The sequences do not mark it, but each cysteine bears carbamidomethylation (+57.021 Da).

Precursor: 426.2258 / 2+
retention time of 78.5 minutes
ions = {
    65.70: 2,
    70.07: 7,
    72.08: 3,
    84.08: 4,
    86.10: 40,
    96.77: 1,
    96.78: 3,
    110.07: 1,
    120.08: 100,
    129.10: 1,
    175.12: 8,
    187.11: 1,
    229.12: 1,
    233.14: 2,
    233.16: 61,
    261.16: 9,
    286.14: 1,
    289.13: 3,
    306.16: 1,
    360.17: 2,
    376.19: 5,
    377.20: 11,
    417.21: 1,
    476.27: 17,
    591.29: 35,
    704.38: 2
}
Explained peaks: 72.08 (imm V), 86.10 (imm L/I), 120.08 (imm F), 175.12 (y1), 229.12 (LD internal), 233.16 (a2), 261.16 (b2), 286.14 (DVA internal), 289.13 (y2-NH3), 306.16 (y2), 360.17 (y3-NH3), 376.19 (b3), 377.20 (y3), 476.27 (y4), 591.29 (y5), 704.38 (y6)
Proposed sequence: FLDVAMR (confidence 0.99)
PTMs: none
Theoretical neutral mass: 850.4371 Da
Error: -0.1 ppm
Protein: Asparagine synthetase B [glutamine-hydrolyzing] (asnB, P22106)
Protein's organism: Escherichia coli
Order not fixed by the main ion series: none

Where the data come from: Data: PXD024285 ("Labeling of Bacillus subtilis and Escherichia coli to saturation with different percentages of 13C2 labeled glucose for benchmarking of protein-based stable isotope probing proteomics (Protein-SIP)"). The study covers Escherichia coli and Bacillus subtilis subsp. subtilis 6051-HGW. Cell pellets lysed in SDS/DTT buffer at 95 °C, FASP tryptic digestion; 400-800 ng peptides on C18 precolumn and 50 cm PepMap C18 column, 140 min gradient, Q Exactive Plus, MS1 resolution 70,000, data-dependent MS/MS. Sample details: strain: K12; material: cells; medium: M9 minimal medium with glucose; treatment: glucose-2-13C labeling; dose: 0% 13C2 glucose (natural abundance). Proteolytic enzyme: trypsin. How were the spectra acquired? On Q Exactive Plus, using HCD.